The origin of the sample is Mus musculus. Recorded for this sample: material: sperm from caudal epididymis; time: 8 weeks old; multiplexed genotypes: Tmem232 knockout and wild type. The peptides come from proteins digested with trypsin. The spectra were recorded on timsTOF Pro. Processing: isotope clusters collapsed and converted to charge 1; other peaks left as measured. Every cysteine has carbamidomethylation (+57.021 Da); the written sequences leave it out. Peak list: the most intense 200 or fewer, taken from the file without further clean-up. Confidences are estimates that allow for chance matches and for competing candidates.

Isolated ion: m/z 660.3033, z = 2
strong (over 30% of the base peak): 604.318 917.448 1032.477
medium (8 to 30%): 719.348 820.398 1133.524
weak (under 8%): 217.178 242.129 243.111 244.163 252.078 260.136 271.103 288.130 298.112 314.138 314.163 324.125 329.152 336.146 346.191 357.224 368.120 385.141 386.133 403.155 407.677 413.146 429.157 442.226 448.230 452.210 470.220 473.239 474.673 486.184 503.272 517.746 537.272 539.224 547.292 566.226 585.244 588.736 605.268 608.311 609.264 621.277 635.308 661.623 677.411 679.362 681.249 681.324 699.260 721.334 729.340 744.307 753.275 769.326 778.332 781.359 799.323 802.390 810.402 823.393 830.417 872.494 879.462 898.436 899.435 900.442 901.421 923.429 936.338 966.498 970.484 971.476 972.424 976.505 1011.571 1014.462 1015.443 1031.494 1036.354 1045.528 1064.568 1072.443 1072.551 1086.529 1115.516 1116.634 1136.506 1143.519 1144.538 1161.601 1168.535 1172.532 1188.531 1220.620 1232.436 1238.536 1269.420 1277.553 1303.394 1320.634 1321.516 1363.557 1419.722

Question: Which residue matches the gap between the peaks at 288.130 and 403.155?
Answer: The spacing comes out at 115.025. That corresponds to aspartate (D), residue mass 115.027.

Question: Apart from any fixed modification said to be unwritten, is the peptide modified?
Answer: No modification to report.

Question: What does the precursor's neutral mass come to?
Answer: 1318.592 Da, which is the difference m/z − 1.00728 multiplied by 2.

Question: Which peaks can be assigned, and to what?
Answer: a(2) at 260.136, b(2) at 288.130, b(3)-H2O at 385.141, b(3) at 403.155, DPTD internal at 429.157, y(3) at 448.230, PTDGV internal at 470.220, y(4) at 547.292, y(5) at 604.318, y(6) at 719.348, y(7)-H2O at 802.390, y(7) at 820.398, y(8)-H2O at 899.435, y(8)-NH3 at 900.442, y(8) at 917.448, y(9)-H2O at 1014.462, y(9)-NH3 at 1015.443, y(9) at 1032.477, y(10)-H2O at 1115.516, y(10) at 1133.524

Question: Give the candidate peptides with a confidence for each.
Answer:
1. WTDPTDGVICR (99%)

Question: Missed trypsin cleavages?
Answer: None present.